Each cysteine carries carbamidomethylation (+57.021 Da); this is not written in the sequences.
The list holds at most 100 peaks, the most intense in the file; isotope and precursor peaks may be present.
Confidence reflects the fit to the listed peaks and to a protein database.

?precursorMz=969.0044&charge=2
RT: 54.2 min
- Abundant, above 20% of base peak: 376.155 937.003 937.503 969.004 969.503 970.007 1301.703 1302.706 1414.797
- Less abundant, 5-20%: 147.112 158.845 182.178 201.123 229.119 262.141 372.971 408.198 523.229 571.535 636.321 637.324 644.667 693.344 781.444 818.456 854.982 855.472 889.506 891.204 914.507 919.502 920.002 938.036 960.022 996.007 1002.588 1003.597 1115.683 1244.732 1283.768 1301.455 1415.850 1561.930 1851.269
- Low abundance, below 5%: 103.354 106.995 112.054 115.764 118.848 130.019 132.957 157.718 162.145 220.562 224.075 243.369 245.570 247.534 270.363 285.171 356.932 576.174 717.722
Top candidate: VEM(ox)FLGELLAARESLDK - strong
Theoretical neutral mass: 1935.9976 Da
Stretches of unproven order: V1-E2, E7-A10, A11-L15
Peak labels: 147.112 [y1] | 262.141 [y2] | 818.456 [y7] | 1301.703 [y12] | 1414.797 [y13] | 781.444 [y14++] | 229.119 [b2] | 376.155 [b3] | 523.229 [b4] | 636.321 [b5] | 693.344 [b6] | 201.123 [a2] | 960.022 [precursor-H2O++] | 969.004 [precursor++] | 408.198 [int M(ox)FL] | 637.324 [b5 M+1] | 969.503 [precursor++ M+1] | 970.007 [precursor++ M+2] | 1302.706 [y12 M+1]

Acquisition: Species: Homo sapiens. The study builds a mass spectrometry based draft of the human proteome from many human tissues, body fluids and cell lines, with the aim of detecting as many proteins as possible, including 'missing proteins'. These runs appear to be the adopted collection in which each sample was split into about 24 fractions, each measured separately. The proteins had been digested by trypsin. Frag. method: HCD.